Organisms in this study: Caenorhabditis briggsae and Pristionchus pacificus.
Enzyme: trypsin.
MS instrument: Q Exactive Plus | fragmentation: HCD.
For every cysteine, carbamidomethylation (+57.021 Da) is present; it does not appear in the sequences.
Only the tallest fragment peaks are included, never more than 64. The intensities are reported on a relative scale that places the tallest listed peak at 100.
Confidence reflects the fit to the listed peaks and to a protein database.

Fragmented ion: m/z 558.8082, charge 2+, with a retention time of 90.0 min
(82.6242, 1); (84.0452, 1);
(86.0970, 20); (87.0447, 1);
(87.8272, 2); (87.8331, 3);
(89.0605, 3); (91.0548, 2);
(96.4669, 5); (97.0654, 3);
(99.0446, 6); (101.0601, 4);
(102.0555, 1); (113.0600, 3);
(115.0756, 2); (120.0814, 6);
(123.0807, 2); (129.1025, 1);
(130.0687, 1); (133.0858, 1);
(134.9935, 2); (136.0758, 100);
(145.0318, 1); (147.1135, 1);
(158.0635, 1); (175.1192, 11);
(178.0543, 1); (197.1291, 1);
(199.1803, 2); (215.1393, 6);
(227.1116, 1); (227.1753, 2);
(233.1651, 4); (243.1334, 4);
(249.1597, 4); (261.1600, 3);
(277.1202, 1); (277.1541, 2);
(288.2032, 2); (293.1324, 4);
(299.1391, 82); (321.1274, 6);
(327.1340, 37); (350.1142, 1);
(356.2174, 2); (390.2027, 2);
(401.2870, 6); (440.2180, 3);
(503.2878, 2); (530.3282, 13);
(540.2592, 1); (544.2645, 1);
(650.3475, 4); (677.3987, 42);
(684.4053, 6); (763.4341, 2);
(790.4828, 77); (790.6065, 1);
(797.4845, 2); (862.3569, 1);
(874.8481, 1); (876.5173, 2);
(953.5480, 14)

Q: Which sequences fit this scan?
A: YYLFELLR
Estimated confidence: very strong

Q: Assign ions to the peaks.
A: 84.0452 imm E-H2O, 86.0970 imm L/I, 102.0555 imm E, 120.0814 imm F, 136.0758 imm Y, 175.1192 y1, 199.1803 internal LL-CO, 215.1393 internal EL-CO, 227.1753 internal LL, 233.1651 internal LF-CO, 243.1334 internal EL, 249.1597 internal YL-CO, 261.1600 internal LF, 277.1202 internal FE, 277.1541 internal YL, 288.2032 y2, 299.1391 a2, 327.1340 b2, 356.2174 internal ELL, 390.2027 internal LFE, 401.2870 y3, 440.2180 b3, 503.2878 internal LFEL, 530.3282 y4, 677.3987 y5, 790.4828 y6, 953.5480 y7

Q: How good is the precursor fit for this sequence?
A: The m/z calculates to 558.8080, so the error is +0.3 ppm.